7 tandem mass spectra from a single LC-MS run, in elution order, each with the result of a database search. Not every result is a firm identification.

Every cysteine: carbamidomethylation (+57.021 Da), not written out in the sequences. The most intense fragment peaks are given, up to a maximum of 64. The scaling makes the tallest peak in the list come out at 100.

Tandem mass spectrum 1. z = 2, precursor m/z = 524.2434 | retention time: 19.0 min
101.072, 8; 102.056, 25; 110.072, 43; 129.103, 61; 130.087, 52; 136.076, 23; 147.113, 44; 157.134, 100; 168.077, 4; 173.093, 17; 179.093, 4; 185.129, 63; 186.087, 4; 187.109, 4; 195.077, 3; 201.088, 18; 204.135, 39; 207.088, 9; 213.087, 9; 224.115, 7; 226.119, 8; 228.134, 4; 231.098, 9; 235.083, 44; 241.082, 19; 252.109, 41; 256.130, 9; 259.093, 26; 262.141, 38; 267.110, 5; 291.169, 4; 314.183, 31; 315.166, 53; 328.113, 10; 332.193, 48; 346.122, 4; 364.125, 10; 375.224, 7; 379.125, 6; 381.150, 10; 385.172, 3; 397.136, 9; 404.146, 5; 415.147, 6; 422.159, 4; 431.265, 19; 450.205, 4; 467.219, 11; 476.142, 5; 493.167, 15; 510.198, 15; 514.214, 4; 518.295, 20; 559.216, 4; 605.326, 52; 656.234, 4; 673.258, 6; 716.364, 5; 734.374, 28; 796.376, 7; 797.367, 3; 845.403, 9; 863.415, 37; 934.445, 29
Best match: NHEEYLDK [secure, 99%]
Bonds covered: 7 of 7
Order taken from the database: none
Fragment matches: y1-H2O (129.10) | y1-NH3 (130.09) | b2-NH3 (235.08) | y1 (147.11) | H immonium (110.07) | b2 (252.11) | y2 (262.14) | E immonium (102.06) | Y immonium (136.08) | b4 (510.20) | b4-NH3 (493.17) | y7++ (467.22) | b3-NH3 (364.13) | b3 (381.15) | y3 (375.22) | y6 (796.38) | a2 (224.12) | b5 (673.26) | int(EEY-H2O) (404.15) | int(EEY) (422.16) | b5-NH3 (656.23) | int(HEEY) (559.22)
Probable second peptide in the scan: LAEESSVQGK (2+, m/z 524.27): b2 (185.13) | y2 (204.14) | y3 (332.19) | y4 (431.27) | y5 (518.30) | y6 (605.33) | y7 (734.37) | y8 (863.42) | y9 (934.45)

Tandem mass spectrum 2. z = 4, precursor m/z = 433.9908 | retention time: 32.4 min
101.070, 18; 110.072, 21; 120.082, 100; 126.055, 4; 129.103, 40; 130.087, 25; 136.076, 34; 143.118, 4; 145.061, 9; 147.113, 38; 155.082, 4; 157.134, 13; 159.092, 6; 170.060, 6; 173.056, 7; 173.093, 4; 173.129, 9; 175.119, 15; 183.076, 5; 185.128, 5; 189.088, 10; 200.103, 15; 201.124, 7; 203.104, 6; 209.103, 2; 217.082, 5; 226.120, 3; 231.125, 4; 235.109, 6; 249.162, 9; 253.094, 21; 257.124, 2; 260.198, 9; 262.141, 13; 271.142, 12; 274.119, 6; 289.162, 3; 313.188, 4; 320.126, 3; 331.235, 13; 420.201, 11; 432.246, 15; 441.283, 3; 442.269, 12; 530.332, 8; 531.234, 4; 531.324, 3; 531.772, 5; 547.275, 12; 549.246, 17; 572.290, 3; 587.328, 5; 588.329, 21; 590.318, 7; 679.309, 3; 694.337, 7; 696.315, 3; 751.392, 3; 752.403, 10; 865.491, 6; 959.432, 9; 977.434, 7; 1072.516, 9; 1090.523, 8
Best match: LSEDHKHATALAQALK [probable, 90%]
Bonds covered: 6 of 15
Order taken from the database: L1-S2, E3-A10, A12-Q13
Fragment matches: y1-H2O (129.10) | y1 (147.11) | y1-NH3 (130.09) | H immonium (110.07) | Q immonium (101.07) | y3 (331.24) | int(AQA) (271.14) | y4-NH3 (442.27) | b10-H2O (1072.52) | a2 (173.13) | y2 (260.20) | y5 (530.33) | b10 (1090.52) | b2 (201.12) | int(LAQ) (313.19) | y4-H2O (441.28)

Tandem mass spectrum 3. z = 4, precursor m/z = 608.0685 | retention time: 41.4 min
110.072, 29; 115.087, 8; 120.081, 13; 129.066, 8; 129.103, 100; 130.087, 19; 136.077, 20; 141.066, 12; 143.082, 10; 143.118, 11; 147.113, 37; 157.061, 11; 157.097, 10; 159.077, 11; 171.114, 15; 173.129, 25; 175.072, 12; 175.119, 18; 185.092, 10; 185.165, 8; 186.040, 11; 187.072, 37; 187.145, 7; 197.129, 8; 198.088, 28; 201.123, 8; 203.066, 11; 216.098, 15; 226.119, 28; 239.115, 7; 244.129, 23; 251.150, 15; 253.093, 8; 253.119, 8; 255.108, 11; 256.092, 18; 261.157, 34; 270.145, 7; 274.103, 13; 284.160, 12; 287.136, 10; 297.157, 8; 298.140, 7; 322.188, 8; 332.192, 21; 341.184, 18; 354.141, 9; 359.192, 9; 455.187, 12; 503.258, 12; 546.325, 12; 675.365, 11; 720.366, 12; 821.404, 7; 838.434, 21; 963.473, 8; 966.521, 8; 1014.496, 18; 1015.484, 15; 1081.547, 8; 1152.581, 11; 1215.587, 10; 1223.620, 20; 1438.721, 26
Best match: LHAAGSTIIVVTHDPEVADQAER [uncertain, 60%]; or another sequence or form [uncertain, 40%]
Fragment matches: H immonium (110.07) | y1 (175.12) | b2 (251.15) | y4 (503.26) | y2-NH3 (287.14) | y21-NH3++ (1081.55) | b3 (322.19)

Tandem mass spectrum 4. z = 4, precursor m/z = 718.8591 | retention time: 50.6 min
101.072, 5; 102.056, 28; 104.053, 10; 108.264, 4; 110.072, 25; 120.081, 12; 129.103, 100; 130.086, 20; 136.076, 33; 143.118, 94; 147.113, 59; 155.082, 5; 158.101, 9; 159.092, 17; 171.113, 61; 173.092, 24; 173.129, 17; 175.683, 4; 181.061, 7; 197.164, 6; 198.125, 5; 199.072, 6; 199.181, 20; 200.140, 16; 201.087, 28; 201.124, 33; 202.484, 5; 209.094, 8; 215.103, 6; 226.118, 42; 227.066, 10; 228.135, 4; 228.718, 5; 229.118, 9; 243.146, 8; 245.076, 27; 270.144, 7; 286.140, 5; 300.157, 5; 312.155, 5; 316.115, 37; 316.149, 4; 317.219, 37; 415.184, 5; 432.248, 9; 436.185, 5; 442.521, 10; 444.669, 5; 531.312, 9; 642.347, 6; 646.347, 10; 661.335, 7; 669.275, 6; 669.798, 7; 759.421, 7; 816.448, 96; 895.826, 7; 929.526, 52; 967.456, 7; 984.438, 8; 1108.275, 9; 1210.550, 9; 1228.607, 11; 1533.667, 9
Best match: VAEDLSSNMNHTSDTVNKIGIDVDGIK [probable, 90%]
Bonds covered: 11 of 26
Order taken from the database: V1-A2, L5-K18, G25-I26
Fragment matches: y1-H2O (129.10) | y8 (816.45) | a2 (143.12) | b2 (171.11) | y1 (147.11) | y9 (929.53) | y3 (317.22) | int(AED) (316.12) | int(LS) (201.12) | E immonium (102.06) | int(AE) (201.09) | int(ED) (245.08) | H immonium (110.07) | int(AE-CO) (173.09) | y1-NH3 (130.09) | int(LS-CO) (173.13) | M immonium (104.05) | y6 (646.35) | int(ED-H2O) (227.07) | int(DL) (229.12) | y5 (531.31) | y4 (432.25) | int(NK) (243.15) | y7 (759.42) | int(DV) (215.10) | b3 (300.16) | b4 (415.18) | int(GID) (286.14) | int(DLS) (316.15)

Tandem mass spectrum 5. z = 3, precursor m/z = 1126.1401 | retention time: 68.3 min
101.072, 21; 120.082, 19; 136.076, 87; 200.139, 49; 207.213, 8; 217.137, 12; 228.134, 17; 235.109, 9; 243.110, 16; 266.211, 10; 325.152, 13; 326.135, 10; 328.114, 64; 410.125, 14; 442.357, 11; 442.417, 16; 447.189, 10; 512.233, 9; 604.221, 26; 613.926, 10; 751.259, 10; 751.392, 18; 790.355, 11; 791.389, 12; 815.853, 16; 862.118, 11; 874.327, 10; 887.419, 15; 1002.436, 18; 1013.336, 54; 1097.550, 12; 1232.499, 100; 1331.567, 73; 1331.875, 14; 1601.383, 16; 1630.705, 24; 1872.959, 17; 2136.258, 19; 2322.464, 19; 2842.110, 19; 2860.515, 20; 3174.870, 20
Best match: MIDRIEEDDDVQNVYSNIDVPDDFEM(+15.99)DE [uncertain, 60%]; or another sequence or form [uncertain, 40%]
Fragment matches: b10 (1232.50) | Y immonium (136.08) | b11 (1331.57) | int(PDD) (328.11) | y8 (1013.34) | int(VQ-CO) (200.14) | int(PDDFE) (604.22) | F immonium (120.08) | b8 (1002.44) | int(VQ) (228.13) | b7 (887.42) | y3 (410.13) | a2 (217.14) | int(PDDFEM(+15.99)) (751.26)

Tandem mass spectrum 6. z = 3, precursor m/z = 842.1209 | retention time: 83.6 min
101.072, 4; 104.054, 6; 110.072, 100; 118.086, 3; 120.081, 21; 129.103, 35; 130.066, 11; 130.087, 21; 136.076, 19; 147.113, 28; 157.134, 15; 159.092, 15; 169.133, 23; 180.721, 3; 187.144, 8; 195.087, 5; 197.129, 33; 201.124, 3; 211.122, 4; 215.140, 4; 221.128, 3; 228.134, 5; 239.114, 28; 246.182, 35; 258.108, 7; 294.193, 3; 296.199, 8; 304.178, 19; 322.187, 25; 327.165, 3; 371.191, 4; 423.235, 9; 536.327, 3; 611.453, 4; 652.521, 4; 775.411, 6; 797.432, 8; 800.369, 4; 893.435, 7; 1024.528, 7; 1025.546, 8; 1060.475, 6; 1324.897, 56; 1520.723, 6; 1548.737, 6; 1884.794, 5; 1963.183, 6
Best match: AIHTLNFILDEMDRNWLPVVK [probable, 90%]
Bonds covered: 6 of 20
Protein match: 2,3-bisphosphoglycerate-dependent phosphoglycerate mutase (gpmA, A0A0B7GTS8)
Location: 60-80
Order taken from the database: A1-H3, N6-F7, I8-V19
Fragment matches: H immonium (110.07) | y1-H2O (129.10) | y2 (246.18) | int(PV) (197.13) | y1 (147.11) | int(HT) (239.11) | b3 (322.19) | int(PV-CO) (169.13) | F immonium (120.08) | y1-NH3 (130.09) | b3-H2O (304.18) | a2 (157.13) | W immonium (159.09) | b4 (423.24) | int(PVV) (296.20) | b7 (797.43) | int(TL-CO) (187.14) | M immonium (104.05) | int(LN) (228.13) | int(HT-CO) (211.12) | int(TL) (215.14) | a3 (294.19) | b5 (536.33)

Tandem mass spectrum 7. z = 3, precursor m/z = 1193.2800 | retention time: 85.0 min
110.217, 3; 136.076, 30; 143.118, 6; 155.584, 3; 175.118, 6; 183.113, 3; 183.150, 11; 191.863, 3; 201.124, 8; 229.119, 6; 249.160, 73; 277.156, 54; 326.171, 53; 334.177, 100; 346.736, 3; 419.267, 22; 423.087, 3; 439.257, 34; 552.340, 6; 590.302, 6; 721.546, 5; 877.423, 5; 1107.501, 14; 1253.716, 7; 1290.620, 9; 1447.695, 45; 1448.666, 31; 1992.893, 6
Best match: YLGIPIDLLSVTVFAGDEQVPKDTESAETWQR [probable, 90%]
Bonds covered: 8 of 31
Protein match: Alanine--tRNA ligase (alaS, A0A0B7GYM9)
Location: 117-148
Order taken from the database: Y1-L2, I4-L9, S10-V20, P21-D23, T24-E25, S26-E28, T29-Q31
Fragment matches: b3 (334.18) | a2 (249.16) | b2 (277.16) | int(PID) (326.17) | y12 (1447.70) | int(IPID) (439.26) | Y immonium (136.08) | y9 (1107.50) | y23++ (1290.62) | int(LS) (201.12) | y4 (590.30) | int(ID) (229.12) | int(PIDLL) (552.34) | y1 (175.12) | y7 (877.42) | int(LS-H2O) (183.11)

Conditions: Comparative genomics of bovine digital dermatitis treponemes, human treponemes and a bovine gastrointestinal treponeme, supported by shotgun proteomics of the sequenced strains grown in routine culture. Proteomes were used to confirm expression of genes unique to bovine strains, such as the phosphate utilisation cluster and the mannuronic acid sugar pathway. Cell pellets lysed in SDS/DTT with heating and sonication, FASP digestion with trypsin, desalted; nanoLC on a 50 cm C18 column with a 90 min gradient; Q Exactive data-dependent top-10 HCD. The protease used was trypsin. Which instrument? Q Exactive.